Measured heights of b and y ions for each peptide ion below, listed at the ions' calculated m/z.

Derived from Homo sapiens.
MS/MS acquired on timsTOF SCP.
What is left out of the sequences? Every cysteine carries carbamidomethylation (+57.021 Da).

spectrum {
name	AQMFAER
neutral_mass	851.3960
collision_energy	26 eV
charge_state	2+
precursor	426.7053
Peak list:
> 304.16 -- 252 (y2)
> 375.20 -- 428 (y3)
> 522.27 -- 684 (y4)
> 653.31 -- 1000 (y5)
> 781.37 -- 67 (y6)
}

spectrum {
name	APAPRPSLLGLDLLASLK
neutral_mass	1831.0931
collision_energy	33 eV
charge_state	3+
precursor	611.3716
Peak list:
> 418.27 -- 543 (y4)
> 436.78 -- 613 (y8^2+)
> 452.27 -- 1000 (b9^2+)
> 480.78 -- 709 (b10^2+)
> 493.29 -- 570 (b5)
> 531.35 -- 349 (y5)
> 594.84 -- 468 (b12^2+)
> 644.43 -- 613 (y6)
> 677.37 -- 323 (b7)
> 707.92 -- 505 (b14^2+)
> 743.44 -- 457 (b15^2+)
> 759.46 -- 339 (y7)
> 790.46 -- 736 (b8)
> 796.99 -- 677 (y15^2+)
> 832.51 -- 559 (y16^2+)
> 872.55 -- 387 (y8)
> 903.54 -- 253 (b9)
> 929.57 -- 274 (y9)
> 960.56 -- 462 (b10)
> 1042.65 -- 365 (y10)
> 1188.67 -- 382 (b12)
}

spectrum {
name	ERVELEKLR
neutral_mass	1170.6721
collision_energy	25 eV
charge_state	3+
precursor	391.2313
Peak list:
> 257.63 -- 620 (b4^2+)
> 273.17 -- 625 (y4^2+)
> 286.15 -- 295 (b2)
> 288.20 -- 46 (y2)
> 329.72 -- 418 (y5^2+)
> 378.70 -- 245 (b6^2+)
> 416.30 -- 375 (y3)
> 442.75 -- 738 (b7^2+)
> 499.29 -- 1000 (b8^2+)
> 514.26 -- 966 (b4)
> 545.34 -- 717 (y4)
> 627.35 -- 384 (b5)
> 658.42 -- 181 (y5)
> 756.39 -- 207 (b6)
}

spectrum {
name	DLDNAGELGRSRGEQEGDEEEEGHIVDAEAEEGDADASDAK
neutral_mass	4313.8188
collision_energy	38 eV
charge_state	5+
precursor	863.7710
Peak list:
> 420.21 -- 348 (y4)
> 489.70 -- 888 (y10^2+)
> 491.25 -- 112 (y5)
> 554.23 -- 652 (y11^2+)
> 589.74 -- 829 (y12^2+)
> 606.27 -- 1000 (y6)
> 677.31 -- 685 (y7)
> 792.34 -- 481 (y8)
> 849.36 -- 310 (y9)
> 950.42 -- 257 (b18^2+)
> 978.40 -- 123 (y10)
> 1107.44 -- 348 (y11)
}

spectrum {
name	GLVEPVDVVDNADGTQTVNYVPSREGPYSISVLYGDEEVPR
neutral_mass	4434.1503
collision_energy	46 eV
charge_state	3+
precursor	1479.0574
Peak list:
> 371.24 -- 889 (y3)
> 399.22 -- 694 (b4)
> 496.28 -- 731 (b5)
> 595.34 -- 611 (b6)
> 629.33 -- 648 (y5)
> 809.44 -- 1000 (b8)
> 908.51 -- 602 (b9)
> 1023.54 -- 454 (b10)
> 1323.64 -- 481 (b13)
> 1556.76 -- 629 (y28^2+)
}

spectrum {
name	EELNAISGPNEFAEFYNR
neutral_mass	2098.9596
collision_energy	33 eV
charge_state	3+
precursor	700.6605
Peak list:
> 452.23 -- 603 (y3)
> 557.26 -- 487 (b5)
> 599.29 -- 308 (y4)
> 728.34 -- 1000 (y5)
> 799.37 -- 680 (y6)
> 946.44 -- 680 (y7)
}

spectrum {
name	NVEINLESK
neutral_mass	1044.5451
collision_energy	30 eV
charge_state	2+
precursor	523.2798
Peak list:
> 234.14 -- 473 (y2)
> 343.16 -- 662 (b3)
> 363.19 -- 500 (y3)
> 456.25 -- 496 (b4)
> 476.27 -- 428 (y4)
> 570.29 -- 351 (b5)
> 590.31 -- 1000 (y5)
> 683.37 -- 225 (b6)
> 703.40 -- 829 (y6)
> 832.44 -- 752 (y7)
> 931.51 -- 99 (y8)
}

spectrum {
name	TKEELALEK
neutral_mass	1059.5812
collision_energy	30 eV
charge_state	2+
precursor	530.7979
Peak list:
> 230.15 -- 702 (b2)
> 276.16 -- 410 (y2)
> 359.19 -- 621 (b3)
> 389.24 -- 721 (y3)
> 460.28 -- 522 (y4)
> 488.24 -- 1000 (b4)
> 573.36 -- 751 (y5)
> 601.32 -- 441 (b5)
> 672.36 -- 472 (b6)
> 702.40 -- 422 (y6)
> 785.44 -- 484 (b7)
> 831.45 -- 808 (y7)
> 914.48 -- 404 (b8)
> 959.54 -- 329 (y8)
}

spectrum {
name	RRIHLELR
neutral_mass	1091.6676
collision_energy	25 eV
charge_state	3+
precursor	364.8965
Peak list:
> 288.20 -- 459 (y2)
> 334.20 -- 645 (y5^2+)
> 338.72 -- 521 (b5^2+)
> 403.24 -- 1000 (b6^2+)
> 417.25 -- 624 (y3)
> 426.29 -- 91 (b3)
> 459.79 -- 442 (b7^2+)
> 468.79 -- 492 (y7^2+)
> 530.33 -- 901 (y4)
> 563.35 -- 314 (b4)
> 667.39 -- 409 (y5)
> 780.47 -- 285 (y6)
}

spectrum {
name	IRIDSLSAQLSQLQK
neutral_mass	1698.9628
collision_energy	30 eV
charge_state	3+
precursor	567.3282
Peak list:
> 270.19 -- 178 (b2)
> 275.17 -- 78 (y2)
> 293.17 -- 95 (b5^2+)
> 302.18 -- 103 (y5^2+)
> 358.72 -- 218 (y6^2+)
> 388.26 -- 153 (y3)
> 393.23 -- 146 (b7^2+)
> 422.75 -- 303 (y7^2+)
> 428.75 -- 106 (b8^2+)
> 492.78 -- 177 (b9^2+)
> 498.30 -- 159 (b4)
> 516.31 -- 54 (y4)
> 549.32 -- 90 (b10^2+)
> 585.34 -- 629 (b5)
> 592.84 -- 77 (b11^2+)
> 603.35 -- 372 (y5)
> 698.42 -- 238 (b6)
> 713.41 -- 130 (b13^2+)
> 716.43 -- 1000 (y6)
> 785.45 -- 391 (b7)
> 844.49 -- 271 (y7)
> 856.49 -- 353 (b8)
> 915.53 -- 179 (y8)
> 984.55 -- 261 (b9)
> 1002.56 -- 139 (y9)
> 1097.63 -- 56 (b10)
> 1312.72 -- 87 (b12)
}

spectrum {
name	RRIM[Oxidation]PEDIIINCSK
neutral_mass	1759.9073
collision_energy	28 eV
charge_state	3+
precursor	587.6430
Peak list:
> 394.18 -- 664 (y3)
> 457.73 -- 1000 (b7^2+)
> 570.81 -- 634 (b9^2+)
> 621.30 -- 157 (y5)
> 627.36 -- 903 (b10^2+)
> 684.38 -- 925 (b11^2+)
> 734.39 -- 530 (y6)
> 847.47 -- 649 (y7)
}

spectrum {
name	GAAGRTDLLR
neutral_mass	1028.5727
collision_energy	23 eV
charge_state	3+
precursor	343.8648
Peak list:
> 401.29 -- 559 (y3)
> 415.75 -- 1000 (y7^2+)
> 451.26 -- 779 (y8^2+)
> 516.31 -- 610 (y4)
> 617.36 -- 493 (y5)
}